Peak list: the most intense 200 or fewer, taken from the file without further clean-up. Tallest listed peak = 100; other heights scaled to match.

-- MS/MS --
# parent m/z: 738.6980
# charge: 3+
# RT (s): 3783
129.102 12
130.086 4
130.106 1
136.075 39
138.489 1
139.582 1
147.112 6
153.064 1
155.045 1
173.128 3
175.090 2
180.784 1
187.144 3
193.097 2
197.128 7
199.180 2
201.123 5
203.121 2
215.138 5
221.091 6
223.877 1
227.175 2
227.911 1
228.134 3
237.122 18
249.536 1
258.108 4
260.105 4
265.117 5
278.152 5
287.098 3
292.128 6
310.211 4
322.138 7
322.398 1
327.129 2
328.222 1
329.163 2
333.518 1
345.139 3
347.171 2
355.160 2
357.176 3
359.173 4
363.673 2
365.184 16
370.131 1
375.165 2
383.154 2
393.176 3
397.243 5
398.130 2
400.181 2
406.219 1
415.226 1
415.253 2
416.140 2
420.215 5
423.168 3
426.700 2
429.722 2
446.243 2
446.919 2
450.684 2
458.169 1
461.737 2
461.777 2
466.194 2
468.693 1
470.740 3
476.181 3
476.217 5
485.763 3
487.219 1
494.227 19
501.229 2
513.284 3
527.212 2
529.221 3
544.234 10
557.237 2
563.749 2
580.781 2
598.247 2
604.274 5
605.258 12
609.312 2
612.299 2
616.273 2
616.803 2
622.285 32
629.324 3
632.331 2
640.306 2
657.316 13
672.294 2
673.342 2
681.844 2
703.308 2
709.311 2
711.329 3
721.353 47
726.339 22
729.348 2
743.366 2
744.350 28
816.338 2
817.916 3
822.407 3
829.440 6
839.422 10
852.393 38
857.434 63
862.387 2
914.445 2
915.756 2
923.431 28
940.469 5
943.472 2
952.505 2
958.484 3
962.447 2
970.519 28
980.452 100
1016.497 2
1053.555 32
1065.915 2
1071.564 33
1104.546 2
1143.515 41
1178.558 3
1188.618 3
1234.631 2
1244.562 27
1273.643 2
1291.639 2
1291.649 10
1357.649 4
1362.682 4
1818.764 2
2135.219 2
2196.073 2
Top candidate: KEGNDISIITYGAMVQESMK
P(correct): 0.99
PTMs: none; Chemical formula: C94H156N24O33S2; Calculated monoisotopic mass: 2213.0708 Da; Matched intensity: 87%; Bonds covered: 15 of 19; Observed mass: 2213.072 Da; Order not fixed by the main ion series: K1-D5
Peak labels: 129.102 -> y(1)-H2O, 130.086 -> y(1)-NH3, 130.106 -> y(1)-H2O isotope, 136.075 -> Y immonium, 139.582 -> y(2)^2+, 147.112 -> y(1), 173.128 -> int(IS-CO), 187.144 -> int(IT-CO), 193.097 -> int(YG-CO), 197.128 -> int(IT-H2O), 199.180 -> int(II-CO), 201.123 -> int(IS), 215.138 -> int(IT), 221.091 -> int(YG), 227.175 -> int(II), 228.134 -> int(VQ), 237.122 -> int(TY-CO), 258.108 -> int(QE), 260.105 -> int(GAM), 265.117 -> int(TY), 278.152 -> y(2), 287.098 -> int(GND), 292.128 -> int(YGA), 310.211 -> int(IIT-H2O), 322.138 -> int(TYG), 327.129 -> int(QES-H2O), 328.222 -> int(IIT), 329.163 -> b(6)^2+, 345.139 -> int(QES), 347.171 -> y(3)-H2O, 357.176 -> int(VQE), 359.173 -> int(MVQ), 363.673 -> b(7)-H2O^2+, 365.184 -> y(3), 393.176 -> int(TYGA), 400.181 -> int(GNDI), 415.253 -> int(SIIT), 416.140 -> int(EGND), 420.215 -> b(8)-H2O^2+, 423.168 -> int(YGAM), 426.700 -> y(7)^2+, 476.181 -> int(QESM), 476.217 -> y(4)-H2O, 485.763 -> b(9)^2+, 494.227 -> y(4), 527.212 -> b(5)-NH3, 544.234 -> b(5), 563.749 -> y(10)-NH3^2+, 604.274 -> y(5)-H2O, 605.258 -> y(5)-NH3, 622.285 -> y(5), 629.324 -> a(6), 657.316 -> b(6), 681.844 -> b(13)^2+, 721.353 -> y(6), 726.339 -> b(7)-H2O, 744.350 -> b(7), 829.440 -> a(8), 839.422 -> b(8)-H2O, 852.393 -> y(7), 857.434 -> b(8), 923.431 -> y(8), 952.505 -> b(9)-H2O, 962.447 -> y(9)-H2O, 970.519 -> b(9), 980.452 -> y(9), 1053.555 -> b(10)-H2O, 1071.564 -> b(10), 1143.515 -> y(10), 1234.631 -> b(11), 1244.562 -> y(11), 1273.643 -> b(12)-H2O, 1291.649 -> b(12), 1357.649 -> y(12), 1362.682 -> b(13)

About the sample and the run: The material is from Staphylococcus aureus. Experimental condition: extract: insoluble protein fraction, trypsin digest. Digestion was done with trypsin. The data come from Q Exactive.